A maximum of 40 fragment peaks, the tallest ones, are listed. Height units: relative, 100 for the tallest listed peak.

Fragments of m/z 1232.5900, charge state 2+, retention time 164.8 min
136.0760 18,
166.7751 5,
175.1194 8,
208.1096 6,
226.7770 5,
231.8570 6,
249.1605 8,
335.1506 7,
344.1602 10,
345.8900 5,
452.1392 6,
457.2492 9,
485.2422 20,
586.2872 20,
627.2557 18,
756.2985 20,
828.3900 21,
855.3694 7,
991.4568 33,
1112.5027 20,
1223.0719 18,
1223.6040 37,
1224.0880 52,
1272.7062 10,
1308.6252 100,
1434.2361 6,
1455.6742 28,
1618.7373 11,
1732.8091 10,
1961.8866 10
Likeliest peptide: QPYITQNYFPVGTVVEYEC[Carbamidomethyl]R via the M+1 peak, 90%
Elemental formula: C112H163N27O34S; Calculated monoisotopic mass: 2462.1576 Da; Explained intensity: 70%; Bonds covered: 11 of 19; Taxon: Homo sapiens; Residues whose order the peaks leave open: Q1-I4, T5-Q6, P10-V11, G12-V14, Y17-E18
Identified fragments:
136.0760 imm Y
175.1194 y1
208.1096 b2-H2O
335.1506 y2
485.2422 b4-NH3
586.2872 b5-NH3
627.2557 y4
756.2985 y5
828.3900 b7-NH3
855.3694 y6
991.4568 b8-NH3
1112.5027 y9
1223.0719 prec-H2O(2+)
1308.6252 y11
1455.6742 y12
1618.7373 y13
1732.8091 y14
1961.8866 y16

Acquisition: In terms of species, the sample is from Homo sapiens. Sample details: material: cell line. Cleavage enzyme: trypsin. Fragmentation mode: HCD.